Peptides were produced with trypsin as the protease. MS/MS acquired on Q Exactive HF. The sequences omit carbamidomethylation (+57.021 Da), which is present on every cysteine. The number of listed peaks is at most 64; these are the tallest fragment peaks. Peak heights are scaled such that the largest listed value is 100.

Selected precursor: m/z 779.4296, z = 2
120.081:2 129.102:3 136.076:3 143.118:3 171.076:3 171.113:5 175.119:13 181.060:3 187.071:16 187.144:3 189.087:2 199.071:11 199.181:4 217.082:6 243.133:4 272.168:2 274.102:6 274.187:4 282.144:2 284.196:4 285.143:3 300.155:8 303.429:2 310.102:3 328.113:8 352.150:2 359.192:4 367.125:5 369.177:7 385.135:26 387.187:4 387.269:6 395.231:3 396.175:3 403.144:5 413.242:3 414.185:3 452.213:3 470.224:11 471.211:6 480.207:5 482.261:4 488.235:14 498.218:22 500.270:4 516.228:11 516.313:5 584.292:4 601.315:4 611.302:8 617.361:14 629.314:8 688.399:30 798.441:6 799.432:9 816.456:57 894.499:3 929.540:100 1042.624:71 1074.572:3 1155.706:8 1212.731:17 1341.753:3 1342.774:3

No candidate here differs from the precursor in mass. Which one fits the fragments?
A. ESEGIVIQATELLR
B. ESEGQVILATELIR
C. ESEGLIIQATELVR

ESEGLIIQATELVR, candidate C. Number of matched b and y ions: 8 for A, 6 for B and 15 for C.

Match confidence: very high, 99%
Ions assigned:
* 175.119 = y1
* 274.187 = y2
* 387.269 = y3
* 516.313 = y4
* 617.361 = y5
* 688.399 = y6
* 816.456 = y7
* 929.540 = y8
* 1042.624 = y9
* 1155.706 = y10
* 1212.731 = y11
* 217.082 = b2
* 403.144 = b4
* 516.228 = b5
* 629.314 = b6
* 798.441 = y7-18
* 799.432 = y7-17
* 199.071 = b2-18
* 328.113 = b3-18
* 385.135 = b4-18
* 498.218 = b5-18
* 611.302 = b6-18
* 189.087 = a2
* 488.235 = a5
* 601.315 = a6
* 143.118 = int(GL-28)
* 171.113 = int(GL)
* 187.071 = int(EG)
* 243.133 = int(EL)
* 274.102 = int(SEG)
* 282.144 = int(EGL-18)
* 284.196 = int(GLI)
* 300.155 = int(EGL)
* 387.187 = int(SEGL)
* 413.242 = int(EGLI)